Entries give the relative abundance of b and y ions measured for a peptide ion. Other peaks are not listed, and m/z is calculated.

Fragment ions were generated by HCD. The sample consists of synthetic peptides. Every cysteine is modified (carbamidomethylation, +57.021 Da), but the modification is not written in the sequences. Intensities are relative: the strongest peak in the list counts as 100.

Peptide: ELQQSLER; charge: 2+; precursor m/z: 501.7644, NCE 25
175.119=16 (y1)
243.134=16 (b2)
304.162=39 (y2)
316.672=3 (y5++)
371.193=9 (b3)
380.701=39 (y6++)
417.246=30 (y3)
437.243=8 (y7++)
499.251=3 (b4)
504.278=100 (y4)
586.283=2 (b5)
632.336=92 (y5)
760.395=56 (y6)
873.479=1 (y7)

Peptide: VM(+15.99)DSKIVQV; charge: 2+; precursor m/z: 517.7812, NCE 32
118.086=61 (y1)
246.145=57 (y2)
247.111=46 (b2)
345.213=9 (y3)
345.678=7 (b6++)
362.138=30 (b3)
395.212=13 (b7++)
449.170=21 (b4)
459.242=14 (b8++)
468.247=13 (y8++)
577.265=23 (b5)
586.392=7 (y5)
673.424=23 (y6)
690.349=100 (b6)
788.451=90 (y7)
789.417=79 (b7)
917.476=20 (b8)
935.487=56 (y8)

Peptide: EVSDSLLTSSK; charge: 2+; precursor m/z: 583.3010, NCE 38
147.113=67 (y1)
229.118=17 (b2)
234.145=86 (y2)
316.150=9 (b3)
321.177=70 (y3)
422.225=100 (y4)
535.309=54 (y5)
648.393=21 (y6)
735.425=47 (y7)
850.452=20 (y8)
937.484=54 (y9)

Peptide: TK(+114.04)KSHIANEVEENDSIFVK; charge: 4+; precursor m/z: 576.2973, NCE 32
147.113=21 (y1)
246.181=12 (y2)
348.693=4 (b5++)
375.200=3 (b9+++)
393.250=27 (y3)
405.235=6 (b6++)
440.754=9 (b7++)
472.288=3 (b3)
497.775=33 (b8++)
506.334=8 (y4)
562.296=100 (b9++)
593.366=20 (y5)
611.831=28 (b10++)
676.352=18 (b11++)
696.379=8 (b5)
708.393=19 (y6)
740.873=4 (b12++)
747.360=20 (y13++)
809.463=9 (b6)
822.436=21 (y7)
880.500=7 (b7)
951.478=16 (y8)
994.543=3 (b8)
1080.521=10 (y9)
1123.585=3 (b9)